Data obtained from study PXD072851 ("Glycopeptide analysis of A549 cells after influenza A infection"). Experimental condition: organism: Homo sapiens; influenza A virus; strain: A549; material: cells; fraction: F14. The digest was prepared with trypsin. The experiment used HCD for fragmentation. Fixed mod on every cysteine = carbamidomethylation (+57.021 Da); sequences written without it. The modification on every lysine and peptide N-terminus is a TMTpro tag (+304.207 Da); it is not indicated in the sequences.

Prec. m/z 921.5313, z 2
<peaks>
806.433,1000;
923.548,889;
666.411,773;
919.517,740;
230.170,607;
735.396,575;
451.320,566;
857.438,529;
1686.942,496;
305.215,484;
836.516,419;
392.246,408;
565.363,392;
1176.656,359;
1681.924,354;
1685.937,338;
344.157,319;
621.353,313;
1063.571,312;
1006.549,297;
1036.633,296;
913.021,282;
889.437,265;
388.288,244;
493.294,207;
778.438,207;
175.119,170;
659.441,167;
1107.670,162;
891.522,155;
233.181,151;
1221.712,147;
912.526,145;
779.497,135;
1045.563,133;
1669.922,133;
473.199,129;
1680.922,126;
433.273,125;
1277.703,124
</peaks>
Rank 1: STQSAINGITNK (0.99)
Chemical formula: C66[13C]14H138N18[15N]4O26; Error: -1.3 ppm; Explained intensity: 40%; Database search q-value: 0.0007; Source protein: Hemagglutinin (HA, A0A5P9NG45); Protein positions: 384-395; Stretches of unproven order: S4-N7
Peak identities:
<peaks>
806.433,1000 ?;
923.548,889 ?;
666.411,773 y3;
919.517,740 ?;
230.170,607 ?;
735.396,575 ?;
451.320,566 y1;
857.438,529 ?;
1686.942,496 ?;
305.215,484 intact tag;
836.516,419 y5;
392.246,408 b1;
565.363,392 y2;
1176.656,359 b9;
1681.924,354 ?;
1685.937,338 ?;
344.157,319 ?;
621.353,313 b3;
1063.571,312 b8;
1006.549,297 b7;
1036.633,296 ?;
913.021,282 p-NH3^2+;
889.437,265 ?;
388.288,244 ?;
493.294,207 b2;
778.438,207 ?;
175.119,170 ?;
659.441,167 ?;
1107.670,162 ?;
891.522,155 ?;
233.181,151 ?;
1221.712,147 y9;
912.526,145 p-H2O^2+;
779.497,135 y4;
1045.563,133 b8-H2O;
1669.922,133 ?;
473.199,129 ?;
1680.922,126 ?;
433.273,125 ?;
1277.703,124 b10
</peaks>